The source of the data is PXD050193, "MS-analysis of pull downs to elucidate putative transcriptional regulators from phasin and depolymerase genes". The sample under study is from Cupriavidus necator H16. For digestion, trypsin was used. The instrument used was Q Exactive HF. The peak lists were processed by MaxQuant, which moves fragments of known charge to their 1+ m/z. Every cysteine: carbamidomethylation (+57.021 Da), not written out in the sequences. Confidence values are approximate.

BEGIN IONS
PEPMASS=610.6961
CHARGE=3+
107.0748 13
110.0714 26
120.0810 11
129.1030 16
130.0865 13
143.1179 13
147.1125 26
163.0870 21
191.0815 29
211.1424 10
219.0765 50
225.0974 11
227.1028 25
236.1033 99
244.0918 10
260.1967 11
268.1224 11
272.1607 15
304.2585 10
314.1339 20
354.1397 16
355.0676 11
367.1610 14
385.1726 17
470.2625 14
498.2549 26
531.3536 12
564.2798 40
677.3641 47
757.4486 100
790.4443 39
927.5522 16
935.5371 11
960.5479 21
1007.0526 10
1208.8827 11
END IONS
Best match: HSEPILLLGIPESALLK
Certainty: 0.99
Modifications: none | Formula: C85H144N20O24 | Calculated mass: 1829.0662 Da | Mass error: +0.1 ppm | From protein: Putative transcription regulator (nosR, Q7WX90) | Residues: 127-143 | Taxon: Cupriavidus necator | Neutral mass: 1829.066 Da
Fragment matches: 757.4486: y7; 677.3641: b6; 564.2798: b5; 790.4443: b7; 110.0714: H immonium; 147.1125: y1; 498.2549: PESAL internal; 227.1028: EP internal; 960.5479: b9; 314.1339: SEP internal; 385.1726: PESA internal; 927.5522: y9; 129.1030: y1-H2O; 354.1397: b3; 272.1607: SAL internal; 130.0865: y1-NH3; 531.3536: y5; 260.1967: y2; 225.0974: b2; 211.1424: PI internal